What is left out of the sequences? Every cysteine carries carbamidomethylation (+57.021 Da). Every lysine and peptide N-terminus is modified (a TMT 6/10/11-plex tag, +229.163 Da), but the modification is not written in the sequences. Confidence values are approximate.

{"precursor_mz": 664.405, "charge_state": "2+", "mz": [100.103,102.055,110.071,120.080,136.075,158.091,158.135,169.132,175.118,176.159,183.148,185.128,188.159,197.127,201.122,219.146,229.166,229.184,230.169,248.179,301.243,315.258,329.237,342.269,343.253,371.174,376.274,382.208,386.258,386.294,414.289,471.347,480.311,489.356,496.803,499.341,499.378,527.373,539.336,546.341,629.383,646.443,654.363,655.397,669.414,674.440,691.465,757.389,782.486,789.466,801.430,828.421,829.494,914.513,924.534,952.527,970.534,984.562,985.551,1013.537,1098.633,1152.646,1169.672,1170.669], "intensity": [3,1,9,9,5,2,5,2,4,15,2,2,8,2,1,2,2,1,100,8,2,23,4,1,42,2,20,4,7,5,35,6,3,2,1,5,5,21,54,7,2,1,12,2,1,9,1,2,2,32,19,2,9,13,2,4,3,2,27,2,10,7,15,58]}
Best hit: LALFDYK
P(correct): 0.99
Other candidates: none found
PTMs: only the fixed ones
Matched intensity: 66%
Bond coverage: 6 of 6
Protein: G domain-containing protein (NEMVEDRAFT_v1g218210, A7SVQ4)
Organism: Nematostella vectensis
Fragment assignments:
120.080	imm F
136.075	imm Y
185.128	int(AL)
230.169	intact tag
315.258	a1
343.253	b1
376.274	y1
386.294	a2
414.289	b2
499.378	a3
527.373	b3
539.336	y2
646.443	a4
654.363	y3
655.397	p-H2O(2+)
674.440	b4
789.466	b5
801.430	y4
914.513	y5
924.534	a6
952.527	b6
985.551	y6

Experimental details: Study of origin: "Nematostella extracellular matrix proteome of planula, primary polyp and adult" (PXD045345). The sample analysed here came from Nematostella vectensis. Conditions of this sample: material: decellularized mesoglea (extracellular matrix). Digestion of the proteins employed trypsin. Which instrument? Q Exactive.